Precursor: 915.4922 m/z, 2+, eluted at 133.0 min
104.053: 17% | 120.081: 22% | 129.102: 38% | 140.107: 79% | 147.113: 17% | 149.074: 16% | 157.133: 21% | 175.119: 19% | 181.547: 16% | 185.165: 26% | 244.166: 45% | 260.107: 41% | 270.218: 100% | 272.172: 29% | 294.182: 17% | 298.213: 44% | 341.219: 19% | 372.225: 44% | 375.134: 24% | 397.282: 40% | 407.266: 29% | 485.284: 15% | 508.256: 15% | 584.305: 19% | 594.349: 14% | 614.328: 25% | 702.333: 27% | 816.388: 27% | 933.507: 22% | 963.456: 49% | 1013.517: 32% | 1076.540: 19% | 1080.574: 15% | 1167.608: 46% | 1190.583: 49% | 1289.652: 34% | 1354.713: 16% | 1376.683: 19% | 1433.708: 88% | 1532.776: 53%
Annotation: 175.119 [y1 +R]; 272.172 [y2 +P]; 485.284 [y4 +NV]; 614.328 [y5 +E]; 816.388 [y7 +SD]; 963.456 [y8 +F]; 1076.540 [y9 +L]; 1190.583 [y10 +N]; 1289.652 [y11 +V]; 1376.683 [y12 +S]; 1433.708 [y13 +G]; 1532.776 [y14 +V]; 298.213 [b2 +K(prop)L]; 397.282 [b3 +V]; 157.133 [a1]; 270.218 [a2]; 120.081 [imm(F)]
Top candidate: K(prop)LVGSVNLFSDENVPR (likely, 80%) / (prop)-KLVGSVNLFSDENVPR (long shot, 5%)
The fragments leave the site open.
Species: Homo sapiens
Observed mass: 1828.970 Da

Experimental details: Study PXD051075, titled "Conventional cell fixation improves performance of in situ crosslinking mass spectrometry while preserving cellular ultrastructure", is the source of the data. Species in the dataset: Escherichia coli and Homo sapiens. The sample: strain: A549; material: cells; treatment: no fixation; dose: 1 mM labeling reagent; time: 30 min labeling; medium: Ham's F-12K with 10% FBS. Protease: trypsin. Mass spectrometer Orbitrap Eclipse, fragmentation HCD.